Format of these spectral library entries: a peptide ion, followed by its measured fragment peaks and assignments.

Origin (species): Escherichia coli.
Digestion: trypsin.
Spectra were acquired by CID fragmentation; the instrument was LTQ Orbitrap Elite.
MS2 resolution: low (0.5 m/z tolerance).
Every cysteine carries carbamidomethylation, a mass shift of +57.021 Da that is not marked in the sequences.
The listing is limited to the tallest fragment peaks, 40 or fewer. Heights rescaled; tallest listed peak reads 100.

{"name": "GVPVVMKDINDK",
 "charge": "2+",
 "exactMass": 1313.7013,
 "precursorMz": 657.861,
 "moz": [579.88,962.33,489.08,863.19,640.23,369.99,963.51,452.14,604.13,826.36,295.97,732.38,482.14,639.25,864.22,1158.44,353.10,196.93,490.34,605.24,743.09,540.38,376.04,424.35,262.12,325.33,1061.39,387.30,555.26,648.53,613.13,511.25,873.45,627.37,469.23,399.16,670.35,815.44,316.09,1012.55],
 "RelativeIntensity": [100,39,35,31,23,21,15,14,14,13,13,12,12,12,12,11,11,10,10,10,9,8,8,7,7,7,7,6,6,6,6,6,6,6,6,6,6,6,6,5],
 "ann": ["y10++","y8+","y4+","y7+","","","y8+ iso1","b5+","y5+","b8+","","y6+","y8++","","y7+ iso1","y10+","b4+","","","","","","y3+","","y2+","","y9+","","a6+","","","","","","","","","","",""]}
P(correct): 99%

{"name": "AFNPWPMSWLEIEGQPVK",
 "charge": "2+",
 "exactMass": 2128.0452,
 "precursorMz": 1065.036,
 "moz": [1514.80,1513.75,1285.47,1515.86,588.33,657.37,353.32,1012.72,1358.99,333.20,1797.83,1198.75,828.27,881.41,616.25,1411.33,343.30,1919.89,337.28,789.57,851.05,699.20,528.33,898.90,384.36,1359.91,867.59,599.28,890.56,1112.38,1347.65,617.23,575.32,554.21,862.30,587.33,344.39,430.71,1473.88,541.56],
 "RelativeIntensity": [100,74,28,25,23,22,21,19,17,17,17,17,15,15,15,14,14,14,14,14,14,13,13,12,11,10,9,9,9,9,9,9,9,9,8,8,8,8,8,8],
 "ann": ["","y13+","y11+","","a5+","y6+","","y9+","","b3+","","y10+","","y8-H2O+","b5+","","y3+","","","","","","y5+","y15++","","","","b5-NH3+","","","","","","","","","","","",""]}
P(correct): 99%